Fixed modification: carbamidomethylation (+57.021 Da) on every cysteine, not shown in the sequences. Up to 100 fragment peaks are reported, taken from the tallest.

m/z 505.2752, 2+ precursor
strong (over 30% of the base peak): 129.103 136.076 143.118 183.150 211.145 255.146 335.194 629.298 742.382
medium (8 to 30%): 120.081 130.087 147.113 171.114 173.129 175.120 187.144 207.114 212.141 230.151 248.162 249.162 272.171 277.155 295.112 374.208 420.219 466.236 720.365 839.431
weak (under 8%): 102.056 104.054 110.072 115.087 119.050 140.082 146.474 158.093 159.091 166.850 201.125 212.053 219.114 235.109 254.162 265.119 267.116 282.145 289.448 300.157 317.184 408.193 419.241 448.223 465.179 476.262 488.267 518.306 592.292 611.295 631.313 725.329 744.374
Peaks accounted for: imm(M) (104.054) | y1-H2O (129.103) | y1-NH3 (130.087) | imm(Y) (136.076) | a2 (143.118) | y1 (147.113) | b2 (171.114) | int LP-CO (183.150) | int LP (211.145) | y2-H2O (230.151) | y2 (248.162) | int LY-CO (249.162) | int YM-CO (267.116) | int LY (277.155) | int YM (295.112) | y3-H2O (317.184) | y3 (335.194) | int PLY (374.208) | int LYM (408.193) | y7²⁺ (420.219) | y4-H2O (448.223) | y4 (466.236) | y5-H2O (611.295) | y5 (629.298) | y6 (742.382) | b7-H2O (744.374) | y7 (839.431)
Best hit: GLPLYMSTK (0.99)
Modified residues: none
Molecular formula: C46H76N10O13S
Bond coverage: 7 of 8
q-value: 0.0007
Taxon: Neurospora crassa
Neutral mass: 1008.536 Da

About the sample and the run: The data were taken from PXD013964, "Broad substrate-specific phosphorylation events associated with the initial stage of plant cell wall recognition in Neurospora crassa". Source organism: Neurospora crassa. Sample details: strain: FGSC 2489; genotype: wild type; medium: Vogel's salts, pre-grown on 2% sucrose; treatment: cellobiose; dose: 0.5%; time: 2 minute. Protease for the digest: trypsin. Spectra were acquired on Q Exactive.